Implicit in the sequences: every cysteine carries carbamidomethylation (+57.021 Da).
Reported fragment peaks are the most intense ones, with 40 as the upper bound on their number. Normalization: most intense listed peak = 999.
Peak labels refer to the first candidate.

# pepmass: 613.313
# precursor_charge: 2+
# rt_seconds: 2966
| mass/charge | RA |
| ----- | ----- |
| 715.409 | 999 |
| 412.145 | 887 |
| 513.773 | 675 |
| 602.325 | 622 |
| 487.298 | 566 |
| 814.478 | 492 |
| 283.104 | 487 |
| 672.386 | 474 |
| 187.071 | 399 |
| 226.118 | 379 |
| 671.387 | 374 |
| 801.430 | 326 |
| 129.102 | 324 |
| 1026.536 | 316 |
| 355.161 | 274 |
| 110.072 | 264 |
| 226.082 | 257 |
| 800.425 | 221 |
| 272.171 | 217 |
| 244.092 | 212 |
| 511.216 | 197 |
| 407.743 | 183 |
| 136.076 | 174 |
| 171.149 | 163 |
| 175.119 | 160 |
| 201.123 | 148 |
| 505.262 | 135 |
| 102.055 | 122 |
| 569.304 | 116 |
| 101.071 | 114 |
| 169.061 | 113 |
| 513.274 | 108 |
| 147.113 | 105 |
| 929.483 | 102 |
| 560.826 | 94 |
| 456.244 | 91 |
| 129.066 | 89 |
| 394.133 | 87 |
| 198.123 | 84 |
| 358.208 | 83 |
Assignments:
mz,ion
175.119,y1 +R
272.171,y2 +P
487.298,y4 +SK
602.325,y5 +D
715.409,y6 +L
358.208,y6++
814.478,y7 +V
407.743,y7++
169.061,b2 +AN[-17.0265]
226.082,b3 +G
283.104,b4 +G
412.145,b5 +E
511.216,b6 +V
394.133,b5-H2O
187.071,int(GE)
244.092,int(GGE)
102.055,imm E
Assignment: AN[-17.0265]GGEVLDSKPR
Chance of being right: 70%

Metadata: Digestion enzyme: trypsin. Fragmentation = HCD.